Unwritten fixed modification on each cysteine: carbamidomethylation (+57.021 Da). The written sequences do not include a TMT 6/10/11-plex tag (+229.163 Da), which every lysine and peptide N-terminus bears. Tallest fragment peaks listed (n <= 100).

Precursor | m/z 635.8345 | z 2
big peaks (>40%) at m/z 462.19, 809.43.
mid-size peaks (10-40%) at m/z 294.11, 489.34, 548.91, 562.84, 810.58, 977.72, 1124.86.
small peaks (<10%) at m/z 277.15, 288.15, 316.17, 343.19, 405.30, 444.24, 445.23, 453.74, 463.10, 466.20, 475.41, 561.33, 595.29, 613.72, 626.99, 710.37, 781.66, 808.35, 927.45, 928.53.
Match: HVEDVPAFQ
Estimated confidence: 99%
Chemical formula: C55[13C]4H88N13[15N]O17
Theoretical neutral mass: 1269.6556 Da
Share of listed intensity explained: 83%
Cleavages seen: 6 of 8
Neutral mass: 1269.654 Da
Peptide ends: one end was not made by the enzyme
Ions assigned: 809.43 [b5]; 462.19 [y4]; 489.34 [b7++]; 977.72 [b7]; 562.84 [b8++]; 294.11 [y2]; 810.58 [b5 isotope]; 463.10 [y4 isotope]; 626.99 [prec-H2O++]; 710.37 [b4]; 453.74 [b6++]; 405.30 [b5++]; 444.24 [y4-H2O]; 561.33 [y5]; 595.29 [b3]; 277.15 [y2-NH3]

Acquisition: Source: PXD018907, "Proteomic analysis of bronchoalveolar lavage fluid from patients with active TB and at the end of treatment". Organism of origin: Homo sapiens. The sample: material: bronchoalveolar lavage fluid supernatant; mixed groups: active TB pretreatment and end of treatment in one TMT set; extract: albumin and IgG depleted, C18 StageTip fractionated peptides; fraction: fraction 2. The digestion used trypsin. Instrument: Orbitrap Fusion Lumos, CID. Fragment tolerance: 0.5 m/z.